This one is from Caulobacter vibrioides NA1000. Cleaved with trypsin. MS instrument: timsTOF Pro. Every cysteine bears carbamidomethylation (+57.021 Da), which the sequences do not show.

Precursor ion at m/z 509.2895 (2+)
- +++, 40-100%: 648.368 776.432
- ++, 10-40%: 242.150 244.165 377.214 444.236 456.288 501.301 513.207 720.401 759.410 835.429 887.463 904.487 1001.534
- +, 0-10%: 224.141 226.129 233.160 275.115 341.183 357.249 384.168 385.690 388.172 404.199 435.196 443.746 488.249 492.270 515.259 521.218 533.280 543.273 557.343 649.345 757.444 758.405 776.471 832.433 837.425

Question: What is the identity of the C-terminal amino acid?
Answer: Lysine, written K.

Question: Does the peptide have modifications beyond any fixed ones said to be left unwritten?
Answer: No modification to report.

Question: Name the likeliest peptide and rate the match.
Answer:
1. LQQFSGLPK - almost certain

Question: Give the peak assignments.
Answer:
- b2-H2O, 224.141
- b2, 242.150
- y2, 244.165
- y3, 357.249
- y8-H2O++, 443.746
- y8-NH3++, 444.236
- y5, 501.301
- y6, 648.368
- y7, 776.432
- y8-NH3, 887.463
- y8, 904.487

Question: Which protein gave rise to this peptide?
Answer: Malate dehydrogenase (mdh, B8GVT2), residues 130 to 138.

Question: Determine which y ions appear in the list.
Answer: y2, y3, y5, y6, y7 and y8.

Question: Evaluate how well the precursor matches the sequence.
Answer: Referenced to the computed m/z of 509.2900, the error is -1.0 ppm.